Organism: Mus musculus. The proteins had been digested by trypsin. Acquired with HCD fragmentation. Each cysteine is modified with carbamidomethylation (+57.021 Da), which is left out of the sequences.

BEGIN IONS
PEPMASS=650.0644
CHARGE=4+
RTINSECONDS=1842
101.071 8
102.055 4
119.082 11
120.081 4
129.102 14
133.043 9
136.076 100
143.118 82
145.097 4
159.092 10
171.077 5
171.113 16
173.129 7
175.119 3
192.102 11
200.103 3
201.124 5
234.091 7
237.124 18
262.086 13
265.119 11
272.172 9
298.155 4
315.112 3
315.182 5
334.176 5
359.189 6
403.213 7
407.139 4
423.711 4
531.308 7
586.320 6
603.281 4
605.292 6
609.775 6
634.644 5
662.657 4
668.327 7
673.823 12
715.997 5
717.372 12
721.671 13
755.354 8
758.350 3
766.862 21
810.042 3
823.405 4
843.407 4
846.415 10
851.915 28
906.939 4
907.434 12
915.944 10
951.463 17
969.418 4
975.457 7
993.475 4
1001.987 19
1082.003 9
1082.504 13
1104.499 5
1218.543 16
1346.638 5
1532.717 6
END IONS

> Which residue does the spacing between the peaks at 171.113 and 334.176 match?
Observed difference: 163.063. Matching residue: tyrosine (Y). Residue mass: 163.063.

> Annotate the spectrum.
| m/z | ion |
|---|---|
| 175.119 | y(1) |
| 272.172 | y(2) |
| 403.213 | y(3) |
| 531.308 | y(4) |
| 717.372 | y(6) |
| 359.189 | y(6) 2+ |
| 846.415 | y(7) |
| 423.711 | y(7) 2+ |
| 975.457 | y(8) |
| 1104.499 | y(9) |
| 1218.543 | y(10) |
| 609.775 | y(10) 2+ |
| 1346.638 | y(11) |
| 673.823 | y(11) 2+ |
| 1532.717 | y(12) |
| 766.862 | y(12) 2+ |
| 823.405 | y(13) 2+ |
| 851.915 | y(14) 2+ |
| 915.944 | y(15) 2+ |
| 951.463 | y(16) 2+ |
| 634.644 | y(16) 3+ |
| 1001.987 | y(17) 2+ |
| 668.327 | y(17) 3+ |
| 1082.003 | y(18) 2+ |
| 721.671 | y(18) 3+ |
| 755.354 | y(19) 3+ |
| 171.113 | b(2) |
| 334.176 | b(3) |
| 758.350 | y(12)-NH3 2+ |
| 843.407 | y(14)-NH3 2+ |
| 906.939 | y(15)-H2O 2+ |
| 907.434 | y(15)-NH3 2+ |
| 993.475 | y(17)-NH3 2+ |
| 143.118 | a(2) |
| 200.103 | internal AQ |
| 234.091 | internal TC-CO |
| 237.124 | internal YT-CO |
| 262.086 | internal TC |
| 265.119 | internal YT |
| 315.182 | internal WK |
| 101.071 | immonium Q |
| 102.055 | immonium E |
| 133.043 | immonium C(cam) |
| 136.076 | immonium Y |
| 159.092 | immonium W |
| 1082.504 | y(18) 2+ iso1 |

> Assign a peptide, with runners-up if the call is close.
GIYTCTAQGIWKNEEEGEKMPR
Confidence: 90%

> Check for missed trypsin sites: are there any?
The sequence shows 2: after K12 and K19.

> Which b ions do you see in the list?
b2 and b3.